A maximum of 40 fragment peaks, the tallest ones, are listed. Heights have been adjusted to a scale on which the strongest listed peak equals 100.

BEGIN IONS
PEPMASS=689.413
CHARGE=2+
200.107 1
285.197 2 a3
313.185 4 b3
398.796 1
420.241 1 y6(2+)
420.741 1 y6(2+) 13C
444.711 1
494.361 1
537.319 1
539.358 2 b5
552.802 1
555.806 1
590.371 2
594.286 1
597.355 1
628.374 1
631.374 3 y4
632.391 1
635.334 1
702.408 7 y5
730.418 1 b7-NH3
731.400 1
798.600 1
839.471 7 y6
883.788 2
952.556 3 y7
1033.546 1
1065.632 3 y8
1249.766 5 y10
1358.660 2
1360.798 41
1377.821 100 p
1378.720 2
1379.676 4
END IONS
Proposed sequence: QAILLHAK(+86.04)LER (very likely)
Mods: hydroxyisobutyrylation on K8 | Molecular formula: C62H108N18O17 | Calculated monoisotopic mass: 1376.8140 Da | Explained intensity: 66% | Measured neutral mass: 1376.811 Da | Order taken from the database: A2-I3, K8-R11

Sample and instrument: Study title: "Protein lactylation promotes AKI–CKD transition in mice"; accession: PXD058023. organism=Mus musculus. Recorded for this sample: material: kidney. The protease used was trypsin. Acquired on timsTOF Pro. Where isotope peaks gave a fragment's charge, it was converted to its singly charged m/z.